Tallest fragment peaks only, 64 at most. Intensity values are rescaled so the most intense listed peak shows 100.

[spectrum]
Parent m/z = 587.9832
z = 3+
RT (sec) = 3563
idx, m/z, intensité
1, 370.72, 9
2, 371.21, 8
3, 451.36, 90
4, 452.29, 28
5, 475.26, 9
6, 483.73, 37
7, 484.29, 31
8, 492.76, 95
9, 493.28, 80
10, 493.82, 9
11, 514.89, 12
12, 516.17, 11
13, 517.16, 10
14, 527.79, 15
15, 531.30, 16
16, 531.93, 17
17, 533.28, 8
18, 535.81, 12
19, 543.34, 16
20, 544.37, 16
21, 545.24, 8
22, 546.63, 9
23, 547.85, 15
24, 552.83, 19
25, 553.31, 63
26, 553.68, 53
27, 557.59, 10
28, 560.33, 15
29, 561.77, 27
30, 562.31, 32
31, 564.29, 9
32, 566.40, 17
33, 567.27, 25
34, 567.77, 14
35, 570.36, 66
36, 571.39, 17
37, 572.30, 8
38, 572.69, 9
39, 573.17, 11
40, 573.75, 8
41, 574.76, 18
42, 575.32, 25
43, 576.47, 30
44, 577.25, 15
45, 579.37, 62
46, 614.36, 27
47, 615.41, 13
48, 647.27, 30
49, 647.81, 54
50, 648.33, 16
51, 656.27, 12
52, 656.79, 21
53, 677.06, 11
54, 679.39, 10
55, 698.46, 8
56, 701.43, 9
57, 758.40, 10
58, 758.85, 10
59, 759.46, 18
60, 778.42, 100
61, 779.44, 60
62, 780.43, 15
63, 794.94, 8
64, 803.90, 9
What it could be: {"(tmtpro)-C(cam)VDVPEGSYK(tmtpro)": 0.99}
Modified residues: a TMTpro tag on the N-terminus, carbamidomethylation on C1 and a TMTpro tag on K10
Molecular formula: C65[13C]14H126N14[15N]4O24S
Calculated mass: 1760.9264 Da
Precursor error: +0.8 ppm
Peak identities:
451.36  y1
452.29  y1 13C
492.76  y6^2+
531.30  b7^2+
564.29  b2
574.76  b8^2+
614.36  y2
615.41  y2 13C
679.39  b3
701.43  y3
758.40  y4
778.42  b4
779.44  b4 13C

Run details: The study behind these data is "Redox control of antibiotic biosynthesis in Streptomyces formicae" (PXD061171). The origin of the sample is Streptomyces formicae. Sample conditions: material: whole-cell biomass; medium: SFM agar; time: 5 days growth. Enzymatic digestion was performed using trypsin. The fragmentation method was CID, and the measurements were made on Orbitrap Eclipse. Fragment m/z values are accurate only to about 0.5.